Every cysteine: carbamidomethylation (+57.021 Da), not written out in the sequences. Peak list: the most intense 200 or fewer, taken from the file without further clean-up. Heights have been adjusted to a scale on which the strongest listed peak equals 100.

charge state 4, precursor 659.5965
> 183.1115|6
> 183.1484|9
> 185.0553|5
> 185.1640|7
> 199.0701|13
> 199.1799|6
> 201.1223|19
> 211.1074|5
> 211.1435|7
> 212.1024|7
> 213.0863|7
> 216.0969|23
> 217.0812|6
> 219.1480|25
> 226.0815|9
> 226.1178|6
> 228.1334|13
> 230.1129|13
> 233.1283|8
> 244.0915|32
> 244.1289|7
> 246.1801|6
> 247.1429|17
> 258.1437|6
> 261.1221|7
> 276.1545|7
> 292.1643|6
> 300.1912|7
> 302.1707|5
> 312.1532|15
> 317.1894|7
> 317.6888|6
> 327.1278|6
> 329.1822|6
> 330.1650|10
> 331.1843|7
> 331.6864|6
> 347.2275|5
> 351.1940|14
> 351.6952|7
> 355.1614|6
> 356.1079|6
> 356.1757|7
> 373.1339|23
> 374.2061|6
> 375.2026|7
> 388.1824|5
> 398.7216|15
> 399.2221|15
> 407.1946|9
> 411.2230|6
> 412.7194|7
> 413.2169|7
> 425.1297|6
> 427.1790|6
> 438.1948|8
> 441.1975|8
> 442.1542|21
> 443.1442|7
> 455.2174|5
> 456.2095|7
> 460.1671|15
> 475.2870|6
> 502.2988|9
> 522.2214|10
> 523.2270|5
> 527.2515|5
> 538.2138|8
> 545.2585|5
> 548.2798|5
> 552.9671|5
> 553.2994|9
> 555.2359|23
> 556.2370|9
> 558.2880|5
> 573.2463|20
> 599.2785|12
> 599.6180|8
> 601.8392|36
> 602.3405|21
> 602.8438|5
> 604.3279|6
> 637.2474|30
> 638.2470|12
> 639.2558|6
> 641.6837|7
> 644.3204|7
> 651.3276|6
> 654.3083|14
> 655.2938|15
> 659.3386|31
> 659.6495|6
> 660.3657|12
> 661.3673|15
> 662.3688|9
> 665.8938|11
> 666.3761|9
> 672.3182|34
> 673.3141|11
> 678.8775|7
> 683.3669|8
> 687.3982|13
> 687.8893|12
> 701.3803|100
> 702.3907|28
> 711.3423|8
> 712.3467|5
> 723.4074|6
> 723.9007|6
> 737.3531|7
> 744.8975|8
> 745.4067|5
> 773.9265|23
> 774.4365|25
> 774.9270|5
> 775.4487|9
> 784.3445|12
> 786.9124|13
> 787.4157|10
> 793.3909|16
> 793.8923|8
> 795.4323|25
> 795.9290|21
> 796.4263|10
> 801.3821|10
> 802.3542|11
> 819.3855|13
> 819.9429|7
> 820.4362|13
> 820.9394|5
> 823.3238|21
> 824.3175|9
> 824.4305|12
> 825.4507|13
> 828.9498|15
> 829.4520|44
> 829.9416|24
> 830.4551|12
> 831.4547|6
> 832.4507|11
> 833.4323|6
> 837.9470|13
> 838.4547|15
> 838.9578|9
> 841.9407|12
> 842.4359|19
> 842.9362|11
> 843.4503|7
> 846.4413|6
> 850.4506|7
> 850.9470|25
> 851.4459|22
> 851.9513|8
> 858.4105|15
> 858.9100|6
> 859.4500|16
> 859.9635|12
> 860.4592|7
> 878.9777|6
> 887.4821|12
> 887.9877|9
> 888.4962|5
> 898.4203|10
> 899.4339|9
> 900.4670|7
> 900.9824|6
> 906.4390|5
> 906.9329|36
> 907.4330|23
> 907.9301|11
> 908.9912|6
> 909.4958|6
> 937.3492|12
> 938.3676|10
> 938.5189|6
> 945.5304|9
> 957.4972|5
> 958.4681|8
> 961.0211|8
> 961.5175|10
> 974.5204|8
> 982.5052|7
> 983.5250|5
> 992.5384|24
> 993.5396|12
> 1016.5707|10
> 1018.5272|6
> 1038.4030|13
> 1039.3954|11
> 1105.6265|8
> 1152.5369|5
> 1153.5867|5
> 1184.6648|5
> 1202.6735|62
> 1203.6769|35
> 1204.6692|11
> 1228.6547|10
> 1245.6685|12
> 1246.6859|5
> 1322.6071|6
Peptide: NEESLVFVQTDK[Carbamyl]PIYKPEQTVK [good]
Monoisotopic mass: 2634.3541 Da; Matched intensity: 46%; Bond coverage: 18 of 21; Source protein: Alpha-2-macroglobulin (A2M, Q7SIH1); Location: 124-145; Species: Bos taurus; Observed mass: 2634.357 Da; Stretches of unproven order: N1-E2, Y15-K16, V21-K22
Ion assignments:
y2: 246.1801
y3: 347.2275
y4: 475.2870
y5: 604.3279
y6: 701.3803
y6++: 351.1940
y8: 992.5384
y9: 1105.6265
y10: 1202.6735
y10++: 601.8392
y11++: 687.3982
y12++: 744.8975
y13++: 795.4323
y14++: 859.4500
y15++: 908.9912
b2: 244.0915
b3: 373.1339
b4: 460.1671
b5: 573.2463
b6: 672.3182
b7: 819.3855
y6-H2O: 683.3669
y8-H2O: 974.5204
y10-H2O: 1184.6648
y11-NH3++: 678.8775
y13-NH3++: 786.9124
y14-H2O++: 850.4506
y14-NH3++: 850.9470
y15-NH3++: 900.4670
b2-H2O: 226.0815
b3-NH3: 356.1079
b4-H2O: 442.1542
b4-NH3: 443.1442
b5-H2O: 555.2359
b6-H2O: 654.3083
b6-NH3: 655.2938
b7-H2O: 801.3821
b7-NH3: 802.3542
a2: 216.0969
a5: 545.2585
a6: 644.3204
internal-SL-H2O: 183.1115
internal-PI-CO: 183.1484
internal-ES-H2O: 199.0701
internal-SL: 201.1223
internal-PI: 211.1435
internal-QT-H2O: 212.1024
internal-ES: 217.0812
internal-VF-CO: 219.1480
internal-VQ: 228.1334
internal-QT: 230.1129
internal-VF: 247.1429
internal-YK: 292.1643
internal-SLV: 300.1912
internal-ESL-H2O: 312.1532
internal-VQT: 329.1822
internal-ESL: 330.1650
internal-PEQ: 355.1614
internal-PIY: 374.2061
internal-FVQ: 375.2026
internal-TDK[Carbamyl]: 388.1824
internal-PEQT: 456.2095
internal-PIYK: 502.2988
y6++ M+1: 351.6952
b5-H2O M+1: 556.2370
y10++ M+1: 602.3405
y10++ M+2: 602.8438
y13-NH3++ M+1: 787.4157
y13++ M+1: 795.9290
y13++ M+2: 796.4263
y14-NH3++ M+1: 851.4459
y14-NH3++ M+2: 851.9513
y15++ M+1: 909.4958
y8 M+1: 993.5396
y10 M+1: 1203.6769

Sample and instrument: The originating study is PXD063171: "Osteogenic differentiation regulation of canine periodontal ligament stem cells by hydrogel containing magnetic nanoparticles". Taxonomy: Canis lupus lupus. Sample conditions: material: periodontal ligament stem cells. enzyme=trypsin. The experiment used Q Exactive as its mass spectrometer.